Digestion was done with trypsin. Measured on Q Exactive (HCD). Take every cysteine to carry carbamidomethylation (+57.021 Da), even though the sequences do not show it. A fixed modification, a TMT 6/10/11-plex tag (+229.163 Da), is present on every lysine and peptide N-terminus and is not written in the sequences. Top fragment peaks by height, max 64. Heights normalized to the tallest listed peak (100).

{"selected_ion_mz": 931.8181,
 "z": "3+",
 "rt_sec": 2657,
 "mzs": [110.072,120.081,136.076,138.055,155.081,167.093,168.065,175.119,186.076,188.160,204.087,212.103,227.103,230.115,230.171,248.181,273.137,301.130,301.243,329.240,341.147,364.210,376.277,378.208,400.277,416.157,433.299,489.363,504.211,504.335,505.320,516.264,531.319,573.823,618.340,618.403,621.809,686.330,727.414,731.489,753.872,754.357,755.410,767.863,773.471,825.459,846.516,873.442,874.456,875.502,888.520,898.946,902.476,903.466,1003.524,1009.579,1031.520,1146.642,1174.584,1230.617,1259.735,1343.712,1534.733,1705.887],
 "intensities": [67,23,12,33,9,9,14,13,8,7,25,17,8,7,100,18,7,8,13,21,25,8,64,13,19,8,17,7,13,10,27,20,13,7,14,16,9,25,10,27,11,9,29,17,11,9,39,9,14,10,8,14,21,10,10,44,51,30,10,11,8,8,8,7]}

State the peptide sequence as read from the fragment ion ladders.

The 3+ precursor ion, m/z 931.8181, has neutral mass 2792.432 Da.

Start at 19.018 (water plus a proton) and follow the y series from the C-terminus:
y1 376.277: +357.259 = K(+229.16)
y2 505.320: +129.043 = E
y3 618.403: +113.083 = L/I
y4 731.489: +113.086 = L/I
y5 846.516: +115.027 = D
y6 1009.579: +163.063 = Y
y7 1146.642: +137.063 = H
From the last y ion to the intact peptide (MH+): 1646.80 = a gap, not read here

The b ladder begins at 1.007 (a proton) and is read from the N-terminus:
b1 329.240: +328.233 = V with the terminal +229.16
b2 400.277: +71.037 = A
b3 531.319: +131.042 = M
b5 755.410: +224.091 = possibly H + S (order not shown)
b6 902.476: +147.066 = F
b7 1031.520: +129.044 = E
b? 1534.733: +503.213 = a gap, not read here

Given the precursor mass, the b ion at 1534.733 and the y ion at 1146.642 break bonds that are 113.07 apart: L/I

Combined: VAM{224.091}FE{503.213}LHYDLLEK. These steps give only the mass of each gap. I and L are not distinguished.

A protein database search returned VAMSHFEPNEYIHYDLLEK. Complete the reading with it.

The gap of 224.091 is SH, calculated 224.091.
The gap of 503.213 is PNEY, calculated 503.202.
Its calculated mass is 2792.425 Da, and the precursor gives 2792.432.

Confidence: 99%
Matched peaks:
110.072  imm H
120.081  imm F
136.076  imm Y
212.103  internal-PN
227.103  internal-EP
230.171  whole tag
273.137  internal-HY-CO
301.130  internal-HY
301.243  a1
329.240  b1
341.147  internal-EPN
376.277  y1
378.208  b5++
400.277  b2
416.157  internal-HYD
504.211  internal-PNEY
505.320  y2
516.264  b7++
531.319  b3
573.823  y7++
618.403  y3
621.809  b9++
686.330  b10++
727.414  a5
731.489  y4
754.357  internal-PNEYIH
755.410  b5
767.863  b11++
846.516  y5
902.476  b6
1003.524  a7
1009.579  y6
1031.520  b7
1146.642  y7
1534.733  b11